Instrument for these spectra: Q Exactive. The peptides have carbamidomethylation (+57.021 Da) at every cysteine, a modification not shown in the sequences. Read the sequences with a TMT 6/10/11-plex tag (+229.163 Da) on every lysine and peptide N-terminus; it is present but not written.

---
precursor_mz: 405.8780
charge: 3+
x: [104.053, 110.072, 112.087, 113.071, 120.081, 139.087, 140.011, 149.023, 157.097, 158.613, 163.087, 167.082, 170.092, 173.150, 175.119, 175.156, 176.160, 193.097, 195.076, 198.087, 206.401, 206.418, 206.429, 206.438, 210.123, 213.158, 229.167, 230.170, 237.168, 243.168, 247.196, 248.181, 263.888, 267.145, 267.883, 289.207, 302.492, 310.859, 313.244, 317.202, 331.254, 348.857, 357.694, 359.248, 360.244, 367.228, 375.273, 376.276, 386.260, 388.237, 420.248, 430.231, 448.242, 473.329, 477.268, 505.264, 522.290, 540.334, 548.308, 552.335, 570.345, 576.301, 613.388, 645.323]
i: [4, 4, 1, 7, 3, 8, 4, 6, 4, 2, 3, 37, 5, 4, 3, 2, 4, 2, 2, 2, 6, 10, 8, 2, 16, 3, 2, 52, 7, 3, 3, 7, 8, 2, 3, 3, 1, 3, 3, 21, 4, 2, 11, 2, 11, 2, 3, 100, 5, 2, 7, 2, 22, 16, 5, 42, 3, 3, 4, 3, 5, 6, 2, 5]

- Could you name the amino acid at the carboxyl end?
  Lysine, symbol K.

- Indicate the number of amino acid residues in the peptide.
  Residue count: 7.

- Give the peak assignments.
  m/z 376.276: y1 +K
m/z 473.329: y2 +P
m/z 237.168: y2(2+)
m/z 317.202: b1 +S
m/z 448.242: b2 +M
m/z 505.264: b3 +G
m/z 576.301: b4 +A
m/z 359.248: y1-NH3
m/z 613.388: y4-H3PO4
m/z 430.231: b2-H2O
m/z 645.323: b5-H3PO4
m/z 289.207: a1
m/z 420.248: a2
m/z 477.268: a3
m/z 548.308: a4
m/z 104.053: imm. M
m/z 230.170: cleaved tag

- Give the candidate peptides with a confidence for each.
  SMGAS[Phospho]PK
Match probability: 0.99
Other contenders: none in contention

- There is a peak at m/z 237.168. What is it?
  Assignment for m/z 237.168: y2(2+), i.e. the last 2 residues (PK), charge 2+.

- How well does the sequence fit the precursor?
  The theoretical value, m/z 405.8785, yields a relative error of -1.2 ppm.

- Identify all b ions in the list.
  b1, b2, b3 and b4.

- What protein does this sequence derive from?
  E3 ubiquitin-protein ligase HECW2 (HECW2, Q9P2P5), residues 440 to 446.